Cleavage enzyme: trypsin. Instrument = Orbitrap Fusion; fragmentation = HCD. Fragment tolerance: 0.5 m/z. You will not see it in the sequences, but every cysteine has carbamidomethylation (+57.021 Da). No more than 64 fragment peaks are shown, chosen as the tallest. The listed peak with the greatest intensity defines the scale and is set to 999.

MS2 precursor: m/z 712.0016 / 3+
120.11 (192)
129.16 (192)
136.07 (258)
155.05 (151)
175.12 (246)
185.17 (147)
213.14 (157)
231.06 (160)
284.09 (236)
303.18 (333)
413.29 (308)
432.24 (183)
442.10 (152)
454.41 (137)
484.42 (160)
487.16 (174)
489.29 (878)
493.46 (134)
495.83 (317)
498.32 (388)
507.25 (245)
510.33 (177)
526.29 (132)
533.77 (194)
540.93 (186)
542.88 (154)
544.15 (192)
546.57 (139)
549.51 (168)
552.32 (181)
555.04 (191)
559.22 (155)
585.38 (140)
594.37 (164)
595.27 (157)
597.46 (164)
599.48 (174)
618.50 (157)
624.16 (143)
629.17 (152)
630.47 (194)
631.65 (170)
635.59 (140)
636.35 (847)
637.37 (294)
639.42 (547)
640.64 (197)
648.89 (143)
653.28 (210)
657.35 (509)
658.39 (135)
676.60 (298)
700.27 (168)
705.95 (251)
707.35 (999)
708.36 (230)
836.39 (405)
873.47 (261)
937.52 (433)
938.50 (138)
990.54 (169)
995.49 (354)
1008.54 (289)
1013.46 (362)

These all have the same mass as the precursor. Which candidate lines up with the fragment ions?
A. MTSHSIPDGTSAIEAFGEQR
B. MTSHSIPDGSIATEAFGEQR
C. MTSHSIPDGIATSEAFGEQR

Answer: B (MTSHSIPDGSIATEAFGEQR). Matched b and y fragment ions: 10 for A, 14 for B and 9 for C.

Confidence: very high, 99%
Fragment ions:
  120.11 imm(F)
  175.12 y1
  303.18 y2
  432.24 y3
  489.29 y4
  498.32 b10-H2O²⁺
  507.25 b10²⁺
  544.15 b5
  599.48 b12²⁺
  636.35 y5
  637.37 y5 13C
  639.42 b6-H2O
  657.35 b6
  658.39 b6 13C
  707.35 y6
  708.36 y6 13C
  836.39 y7
  937.52 y8
  938.50 y8 13C
  990.54 y9-H2O
  995.49 b10-H2O
  1008.54 y9
  1013.46 b10